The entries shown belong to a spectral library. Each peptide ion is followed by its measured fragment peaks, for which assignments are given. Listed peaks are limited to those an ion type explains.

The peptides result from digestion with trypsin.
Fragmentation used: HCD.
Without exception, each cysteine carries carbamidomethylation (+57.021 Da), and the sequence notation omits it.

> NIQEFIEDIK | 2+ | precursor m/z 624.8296
m/z:1021.522 height:20 ion:y8;
m/z:1004.503 height:21 ion:y8-NH3;
m/z:1003.515 height:6 ion:y8-H2O;
m/z:893.461 height:16 ion:y7;
m/z:764.419 height:17 ion:y6;
m/z:617.356 height:8 ion:y5;
m/z:504.266 height:13 ion:y4;
m/z:375.225 height:9 ion:y3;
m/z:260.197 height:19 ion:y2;
m/z:258.109 height:8 ion:internal QE;
m/z:228.134 height:12 ion:b2;
m/z:200.140 height:100 ion:a2;
m/z:147.113 height:14 ion:y1;
m/z:130.087 height:9 ion:y1-NH3
P(correct): 99%